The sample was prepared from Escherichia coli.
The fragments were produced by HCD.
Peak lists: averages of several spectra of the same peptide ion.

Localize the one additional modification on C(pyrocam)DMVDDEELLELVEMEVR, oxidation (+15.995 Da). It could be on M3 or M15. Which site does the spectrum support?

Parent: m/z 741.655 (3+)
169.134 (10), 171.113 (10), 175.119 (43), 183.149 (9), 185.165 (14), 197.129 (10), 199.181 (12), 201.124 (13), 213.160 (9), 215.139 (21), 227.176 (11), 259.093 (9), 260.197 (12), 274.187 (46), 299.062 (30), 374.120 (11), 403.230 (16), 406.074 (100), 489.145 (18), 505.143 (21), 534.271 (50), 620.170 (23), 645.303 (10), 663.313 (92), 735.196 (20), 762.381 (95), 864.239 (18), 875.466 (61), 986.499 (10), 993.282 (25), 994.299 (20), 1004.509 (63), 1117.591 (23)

So it is M3: C(pyrocam)DM(ox)VDDEELLELVEMEVR. Ion evidence (b3 at 406.074, y5 at 663.313 and y6 at 762.381) fits M3, not M15.

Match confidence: 99%
What each peak is:
175.119	y1
185.165	internal LV-CO
199.181	internal LL-CO
213.160	internal LV
227.176	internal LL
259.093	internal EE
274.187	y2
374.120	internal DEE
403.230	y3
406.074	b3
489.145	internal DDEE
505.143	b4
534.271	y4
620.170	b5
645.303	y5-H2O
663.313	y5
735.196	b6
762.381	y6
864.239	b7
875.466	y7
986.499	y8-H2O
993.282	b8
994.299	b8+i
1004.509	y8
1117.591	y9